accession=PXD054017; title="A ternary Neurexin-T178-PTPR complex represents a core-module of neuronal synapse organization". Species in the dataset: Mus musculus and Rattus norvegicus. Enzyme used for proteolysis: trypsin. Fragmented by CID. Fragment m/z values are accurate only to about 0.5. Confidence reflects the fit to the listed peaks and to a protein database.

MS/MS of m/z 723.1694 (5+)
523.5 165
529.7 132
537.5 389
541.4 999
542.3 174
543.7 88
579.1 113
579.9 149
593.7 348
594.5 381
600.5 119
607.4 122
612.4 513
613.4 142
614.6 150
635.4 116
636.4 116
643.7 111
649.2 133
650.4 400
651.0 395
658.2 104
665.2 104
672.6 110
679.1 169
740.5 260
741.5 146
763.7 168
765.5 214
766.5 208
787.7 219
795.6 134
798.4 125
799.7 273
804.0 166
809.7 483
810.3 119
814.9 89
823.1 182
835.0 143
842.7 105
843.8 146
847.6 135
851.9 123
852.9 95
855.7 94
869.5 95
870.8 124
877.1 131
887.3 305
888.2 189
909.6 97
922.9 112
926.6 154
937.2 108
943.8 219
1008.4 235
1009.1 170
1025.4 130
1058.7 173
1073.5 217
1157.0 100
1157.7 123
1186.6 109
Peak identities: y5 = 541.4 | y6 +A = 612.4 | y7 +Q = 740.5 | y8 +F = 887.3 | y10 +GN = 1058.7 | y11 +V = 1157.7 | y17++ = 937.2 | y24+++ = 809.7 | b6 = 635.4 | b7 +Y = 798.4 | b8 +A = 869.5 | b9 +G = 926.6 | b10 +F = 1073.5 | b10++ = 537.5 | b11 +L = 1186.6 | b11++ = 593.7 | b12++ +I = 650.4 | b13++ +G = 679.1 | b16++ +AGI = 799.7 | b17++ +A = 835.0 | b18++ +A = 870.8 | y19++ or b20++ = 1008.4 | y5 M+1 = 542.3 | y6 M+1 = 613.4 | y7 M+1 = 741.5 | y8 M+1 = 888.2
Candidates:
* SHPVDVYAGFLIGAGIAAYLAC[Carbamidomethyl]HAVGNFQAPPAEK 0.99
Share of listed intensity explained: 54%; Cleavages seen: 17 of 34; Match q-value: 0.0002; Precursor neutral mass: 3610.811 Da; Order taken from the database: S1-V6, A14-I16, Y19-A24, G26-N27, P31-K35